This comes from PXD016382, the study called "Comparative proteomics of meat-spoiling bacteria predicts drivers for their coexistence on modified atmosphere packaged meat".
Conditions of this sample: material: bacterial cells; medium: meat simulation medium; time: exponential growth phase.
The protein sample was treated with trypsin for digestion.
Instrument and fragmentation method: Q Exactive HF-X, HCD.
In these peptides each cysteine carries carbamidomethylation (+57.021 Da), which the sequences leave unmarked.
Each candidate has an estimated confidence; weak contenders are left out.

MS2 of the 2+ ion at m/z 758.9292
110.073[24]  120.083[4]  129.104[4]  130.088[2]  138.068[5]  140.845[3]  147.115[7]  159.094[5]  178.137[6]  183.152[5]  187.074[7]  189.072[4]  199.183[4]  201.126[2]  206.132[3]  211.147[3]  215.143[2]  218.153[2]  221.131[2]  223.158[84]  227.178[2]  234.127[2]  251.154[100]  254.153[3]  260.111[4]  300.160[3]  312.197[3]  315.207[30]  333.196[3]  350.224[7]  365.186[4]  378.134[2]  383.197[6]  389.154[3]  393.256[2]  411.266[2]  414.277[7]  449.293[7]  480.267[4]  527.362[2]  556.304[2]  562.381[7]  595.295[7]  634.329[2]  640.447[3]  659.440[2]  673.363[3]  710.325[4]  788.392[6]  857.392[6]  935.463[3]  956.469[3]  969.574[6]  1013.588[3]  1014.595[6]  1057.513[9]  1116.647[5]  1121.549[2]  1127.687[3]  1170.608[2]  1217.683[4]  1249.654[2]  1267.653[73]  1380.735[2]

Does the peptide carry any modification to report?
No, nothing to report.

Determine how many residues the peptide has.
14 residues long.

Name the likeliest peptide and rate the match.
  EGLTFDDVLLVPAK (secure)

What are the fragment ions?
315.207 (y3+), 147.115 (y1+), 187.074 (b2+), 414.277 (y4+), 383.197 (b4-H2O+), 969.574 (y9+), 1116.647 (y10+), 120.083 (immonium F), 129.104 (y1-H2O+), 300.160 (b3+), 640.447 (y6+), 527.362 (y5+), 130.088 (y1-NH3+), 201.126 (y2-NH3+), 218.153 (y2+)
Likely interfering peptide: HLPITVFDDFWK (2+), giving 251.154 (b2+), 333.196 (y2+), 480.267 (y3+), 595.295 (y4+), 710.325 (y5+), 857.392 (y6+), 956.469 (y7+), 1057.513 (y8+), 1267.653 (y10+), 1380.735 (y11+)